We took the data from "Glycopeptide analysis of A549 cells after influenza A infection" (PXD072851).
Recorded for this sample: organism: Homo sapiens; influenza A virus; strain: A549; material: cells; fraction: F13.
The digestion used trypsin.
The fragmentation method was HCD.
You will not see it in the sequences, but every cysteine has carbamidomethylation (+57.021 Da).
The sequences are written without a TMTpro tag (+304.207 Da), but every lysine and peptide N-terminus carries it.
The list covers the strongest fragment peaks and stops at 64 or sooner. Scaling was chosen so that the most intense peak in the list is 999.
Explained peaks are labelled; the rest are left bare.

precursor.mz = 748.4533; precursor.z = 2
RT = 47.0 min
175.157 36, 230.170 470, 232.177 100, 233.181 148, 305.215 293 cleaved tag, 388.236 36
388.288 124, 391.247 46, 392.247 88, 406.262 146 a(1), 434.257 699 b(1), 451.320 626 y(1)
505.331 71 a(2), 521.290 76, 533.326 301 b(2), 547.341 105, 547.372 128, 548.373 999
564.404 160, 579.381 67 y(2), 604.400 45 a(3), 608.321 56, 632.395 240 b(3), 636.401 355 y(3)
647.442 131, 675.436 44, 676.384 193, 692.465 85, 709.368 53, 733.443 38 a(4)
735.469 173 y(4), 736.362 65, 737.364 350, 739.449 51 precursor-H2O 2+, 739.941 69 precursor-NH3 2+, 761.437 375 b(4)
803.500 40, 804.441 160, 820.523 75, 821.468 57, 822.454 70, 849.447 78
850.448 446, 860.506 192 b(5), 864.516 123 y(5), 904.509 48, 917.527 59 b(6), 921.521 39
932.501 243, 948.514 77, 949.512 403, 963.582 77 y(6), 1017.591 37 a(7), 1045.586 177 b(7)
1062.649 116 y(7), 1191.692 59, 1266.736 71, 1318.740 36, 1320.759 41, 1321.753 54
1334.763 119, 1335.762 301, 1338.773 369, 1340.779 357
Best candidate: EVVEVGQK
Assignment confidence: 99%
Not ruled out: -
Chemical formula: C54[13C]14H116N12[15N]4O20; Intensity explained: 39%; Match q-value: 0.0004; Source protein: STE20-like serine/threonine-protein kinase (SLK, Q9H2G2); Position in protein: 576-583; Taxon: Homo sapiens; Measured neutral mass: 1494.892 Da